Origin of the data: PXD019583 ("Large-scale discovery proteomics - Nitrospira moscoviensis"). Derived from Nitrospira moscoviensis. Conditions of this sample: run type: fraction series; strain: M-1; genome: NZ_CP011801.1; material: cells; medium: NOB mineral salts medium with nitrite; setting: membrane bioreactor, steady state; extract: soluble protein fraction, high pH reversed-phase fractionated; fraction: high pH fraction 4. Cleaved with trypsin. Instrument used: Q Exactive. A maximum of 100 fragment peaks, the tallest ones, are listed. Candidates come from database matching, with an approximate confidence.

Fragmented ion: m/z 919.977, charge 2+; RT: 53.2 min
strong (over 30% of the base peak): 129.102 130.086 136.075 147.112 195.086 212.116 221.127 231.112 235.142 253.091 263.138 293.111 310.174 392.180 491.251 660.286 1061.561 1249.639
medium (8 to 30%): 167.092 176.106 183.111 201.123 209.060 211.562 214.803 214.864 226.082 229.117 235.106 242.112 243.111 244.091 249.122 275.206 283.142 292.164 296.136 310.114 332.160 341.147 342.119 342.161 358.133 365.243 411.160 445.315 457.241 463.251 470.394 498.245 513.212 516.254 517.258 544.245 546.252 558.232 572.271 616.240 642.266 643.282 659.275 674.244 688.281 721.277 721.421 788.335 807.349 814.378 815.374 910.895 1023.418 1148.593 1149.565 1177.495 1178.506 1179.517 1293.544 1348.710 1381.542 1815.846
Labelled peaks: y1 (147.112) | y2 (275.206) | y4 (445.315) | y6 (721.421) | y9 (1061.561) | y10 (1148.593) | y11 (1249.639) | y12 (1348.710) | b2 (263.138) | b3 (392.180) | b4 (491.251) | y1-H2O (129.102) | y1-NH3 (130.086) | a2 (235.142) | a4 (463.251) | int(PQD) (341.147) | immonium Y (136.075)
Best candidate: VYEVVTSPQDFEAVKK
Confidence in the match: 0.99
Mods: none
Chemical formula: C84H131N19O27
Theoretical neutral mass: 1837.9462 Da
Cleavages seen: 10 of 15
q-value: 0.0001
Measured neutral mass: 1837.939 Da